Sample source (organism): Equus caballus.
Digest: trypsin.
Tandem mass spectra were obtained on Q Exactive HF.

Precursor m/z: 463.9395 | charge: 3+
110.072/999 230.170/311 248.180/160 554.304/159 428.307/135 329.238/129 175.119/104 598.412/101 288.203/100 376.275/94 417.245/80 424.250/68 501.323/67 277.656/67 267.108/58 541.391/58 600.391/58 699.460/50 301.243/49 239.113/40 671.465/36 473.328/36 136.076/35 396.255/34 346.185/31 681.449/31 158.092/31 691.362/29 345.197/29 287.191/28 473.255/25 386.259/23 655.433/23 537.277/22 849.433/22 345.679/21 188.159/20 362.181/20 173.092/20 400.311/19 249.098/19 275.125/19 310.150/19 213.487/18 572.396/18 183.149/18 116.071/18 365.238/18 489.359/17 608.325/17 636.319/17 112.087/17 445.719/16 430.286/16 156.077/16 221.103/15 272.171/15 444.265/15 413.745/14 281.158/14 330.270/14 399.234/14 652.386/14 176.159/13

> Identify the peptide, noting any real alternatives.
* (+229.16)-VVLGTHHELR - near certain

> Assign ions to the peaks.
imm H = 110.07, imm R-NH3 = 112.09, y1-NH3 = 158.09, y1 = 175.12, internal TH-H2O = 221.10, whole tag = 230.17, internal TH = 239.11, internal HE-H2O = 249.10, internal HE = 267.11, internal HH = 275.13, y4(2+) = 277.66, y2 = 288.20, a1 = 301.24, b1 = 329.24, y5(2+) = 346.19, y3-H2O = 399.23, a2 = 400.31, y3 = 417.25, b2 = 428.31, y4-NH3 = 537.28, b3 = 541.39, y4 = 554.30, b4 = 598.41, a5 = 671.47, b5-H2O = 681.45, y5 = 691.36, b5 = 699.46, y7 = 849.43

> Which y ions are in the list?
y1, y2, y3, y4, y5 and y7.

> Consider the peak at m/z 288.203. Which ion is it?
m/z 288.203 is y2: the last 2 residues (LR), charge 1+.

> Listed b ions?
b1, b2, b3, b4 and b5.

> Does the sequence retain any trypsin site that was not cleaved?
No.